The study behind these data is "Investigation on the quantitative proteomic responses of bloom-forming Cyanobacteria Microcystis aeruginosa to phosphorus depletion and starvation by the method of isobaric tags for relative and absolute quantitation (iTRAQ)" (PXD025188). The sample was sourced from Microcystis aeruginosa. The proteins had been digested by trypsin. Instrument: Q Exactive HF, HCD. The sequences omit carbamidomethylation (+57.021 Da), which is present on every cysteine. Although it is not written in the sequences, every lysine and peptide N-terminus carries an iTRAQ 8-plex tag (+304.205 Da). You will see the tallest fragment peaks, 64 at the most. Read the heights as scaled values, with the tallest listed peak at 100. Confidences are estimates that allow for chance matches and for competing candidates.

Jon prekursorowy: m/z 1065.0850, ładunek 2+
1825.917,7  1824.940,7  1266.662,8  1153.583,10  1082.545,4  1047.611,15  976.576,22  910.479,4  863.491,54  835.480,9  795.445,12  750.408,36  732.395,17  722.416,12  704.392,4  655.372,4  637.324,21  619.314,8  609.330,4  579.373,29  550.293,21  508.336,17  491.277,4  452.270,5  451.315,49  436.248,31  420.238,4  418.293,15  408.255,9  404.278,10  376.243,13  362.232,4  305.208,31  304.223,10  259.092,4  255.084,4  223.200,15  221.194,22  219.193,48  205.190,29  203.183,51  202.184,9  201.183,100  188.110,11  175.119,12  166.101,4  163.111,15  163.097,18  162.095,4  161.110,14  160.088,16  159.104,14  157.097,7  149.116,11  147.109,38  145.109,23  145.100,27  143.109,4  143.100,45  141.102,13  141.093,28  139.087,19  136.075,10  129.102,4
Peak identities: y1 = 451.315; y2 = 508.336; y3 = 579.373; y5 = 795.445; y6 = 910.479; y9 = 1153.583; b1 = 436.248; b2 = 550.293; b3 = 637.324; b4 = 750.408; b5 = 863.491; b6 = 976.576; b7 = 1047.611; b3-H2O = 619.314; b4-H2O = 732.395; a1 = 408.255; a3 = 609.330; a4 = 722.416; tag ion = 305.208
Possible peptides:
1. MNSLLIAATDTDAGK	very strong
Modified residues: only the fixed ones
Elemental formula: C77[13C]14H157N23[15N]2O30S
Calculated monoisotopic mass: 2128.1659 Da
Precursor error: -4.9 ppm
Matched intensity: 36%
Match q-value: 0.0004
Order not shown by the fragments: A8-T9, T11-D12